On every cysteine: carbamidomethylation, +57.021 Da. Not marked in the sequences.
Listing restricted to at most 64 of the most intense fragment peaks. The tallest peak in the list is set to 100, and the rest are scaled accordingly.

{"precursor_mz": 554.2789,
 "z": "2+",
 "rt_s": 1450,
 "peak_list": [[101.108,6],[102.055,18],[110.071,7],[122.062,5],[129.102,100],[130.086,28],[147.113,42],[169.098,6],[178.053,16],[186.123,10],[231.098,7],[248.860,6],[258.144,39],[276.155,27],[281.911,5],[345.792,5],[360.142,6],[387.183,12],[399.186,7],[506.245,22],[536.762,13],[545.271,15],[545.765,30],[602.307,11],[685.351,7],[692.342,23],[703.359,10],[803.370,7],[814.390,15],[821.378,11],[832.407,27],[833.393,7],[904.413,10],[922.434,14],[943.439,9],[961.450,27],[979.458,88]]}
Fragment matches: 101.108 -> a1, 102.055 -> Imm-E, 129.102 -> y1-H2O, 130.086 -> y1-NH3, 147.113 -> y1, 169.098 -> b2-NH3, 186.123 -> b2, 231.098 -> internal-TE, 258.144 -> y2-H2O, 276.155 -> y2, 360.142 -> internal-TEE, 387.183 -> y3-H2O, 399.186 -> b4-NH3, 506.245 -> y4, 545.271 -> precursor-H2O++, 545.765 -> precursor-NH3++, 602.307 -> b6, 685.351 -> b7-H2O, 692.342 -> y6, 703.359 -> b7, 803.370 -> y7-H2O, 814.390 -> b8-H2O, 821.378 -> y7, 832.407 -> b8, 904.413 -> y8-H2O, 922.434 -> y8, 943.439 -> b9-H2O, 961.450 -> b9, 979.458 -> y9
Proposed peptides:
1. KGTESVTEEK: 99%
Precursor error: -2.1 ppm
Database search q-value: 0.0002
Protein's organism: Homo sapiens
Measured neutral mass: 1106.543 Da

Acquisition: Enzyme: trypsin. Instrument = Q Exactive; fragmentation = HCD.